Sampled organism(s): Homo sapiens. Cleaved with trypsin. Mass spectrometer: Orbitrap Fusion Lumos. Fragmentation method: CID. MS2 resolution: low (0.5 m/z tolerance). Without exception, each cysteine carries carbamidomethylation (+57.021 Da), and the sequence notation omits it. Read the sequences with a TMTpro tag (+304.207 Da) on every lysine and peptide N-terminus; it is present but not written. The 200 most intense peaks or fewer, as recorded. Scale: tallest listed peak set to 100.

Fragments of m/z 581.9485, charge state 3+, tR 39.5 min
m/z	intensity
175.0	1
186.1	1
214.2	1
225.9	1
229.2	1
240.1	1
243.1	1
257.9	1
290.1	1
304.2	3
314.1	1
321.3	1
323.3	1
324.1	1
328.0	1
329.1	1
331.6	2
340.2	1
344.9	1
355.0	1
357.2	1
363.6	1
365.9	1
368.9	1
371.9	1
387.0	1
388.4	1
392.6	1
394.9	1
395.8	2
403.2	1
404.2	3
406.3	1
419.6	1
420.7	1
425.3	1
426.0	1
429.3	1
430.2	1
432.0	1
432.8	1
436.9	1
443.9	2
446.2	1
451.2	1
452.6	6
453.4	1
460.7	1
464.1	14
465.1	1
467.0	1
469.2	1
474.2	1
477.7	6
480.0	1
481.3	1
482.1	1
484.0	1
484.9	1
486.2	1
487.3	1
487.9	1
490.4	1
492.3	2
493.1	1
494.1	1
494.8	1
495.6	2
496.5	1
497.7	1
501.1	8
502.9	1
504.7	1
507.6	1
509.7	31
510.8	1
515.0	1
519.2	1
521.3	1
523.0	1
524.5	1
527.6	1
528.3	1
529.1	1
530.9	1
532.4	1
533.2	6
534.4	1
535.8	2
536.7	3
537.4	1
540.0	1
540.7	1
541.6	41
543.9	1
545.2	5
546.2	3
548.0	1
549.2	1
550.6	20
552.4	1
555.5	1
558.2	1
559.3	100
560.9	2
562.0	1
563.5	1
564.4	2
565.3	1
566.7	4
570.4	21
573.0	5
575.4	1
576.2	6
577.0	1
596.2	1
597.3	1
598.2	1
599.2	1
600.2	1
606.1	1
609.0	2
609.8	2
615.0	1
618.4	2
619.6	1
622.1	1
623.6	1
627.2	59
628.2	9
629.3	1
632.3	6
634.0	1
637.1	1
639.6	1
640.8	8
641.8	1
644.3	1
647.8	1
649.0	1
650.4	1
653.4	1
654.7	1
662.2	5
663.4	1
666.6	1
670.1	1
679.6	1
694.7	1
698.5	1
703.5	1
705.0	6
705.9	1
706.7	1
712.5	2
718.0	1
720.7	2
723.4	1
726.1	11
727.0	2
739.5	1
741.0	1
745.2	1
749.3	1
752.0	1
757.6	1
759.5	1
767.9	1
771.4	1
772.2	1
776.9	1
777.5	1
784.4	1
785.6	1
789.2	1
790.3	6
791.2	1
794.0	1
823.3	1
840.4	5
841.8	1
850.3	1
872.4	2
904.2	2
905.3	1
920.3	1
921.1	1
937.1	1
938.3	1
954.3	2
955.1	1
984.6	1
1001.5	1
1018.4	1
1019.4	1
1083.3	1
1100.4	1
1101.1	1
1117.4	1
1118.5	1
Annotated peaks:
  304.2 y2+ +ER
  464.1 y3+ +C
  627.2 y4+ +Y
  726.1 y5+ +V
  840.4 y6+ +N
  954.3 y7+ +N
  477.7 y7++
  541.6 y8++ +Q
  404.2 b1+ +V
  533.2 b2+ +E
  331.6 b3++ +E
  790.3 b4+ +Q
  452.6 b5++ +N
  509.7 b6++ +N
  559.3 b7++ +V
  640.8 b8++ +Y
  550.6 b7-H2O++ or b7-NH3++
  576.2 prec-H2O+++
  465.1 y3+ iso1
  534.4 b2+ iso1
  628.2 y4+ iso1
  727.0 y5+ iso1
  791.2 b4+ iso1
Top candidate: VEEQNNVYCER (prob. 99%)
PTMs: only the fixed ones | Elemental formula: C66[13C]7H115N19[15N]2O26S | Precursor error: +1.0 ppm | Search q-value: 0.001 | Protein match: LIM domain-binding protein 3 (LDB3, O75112) | Precursor neutral mass: 1742.824 Da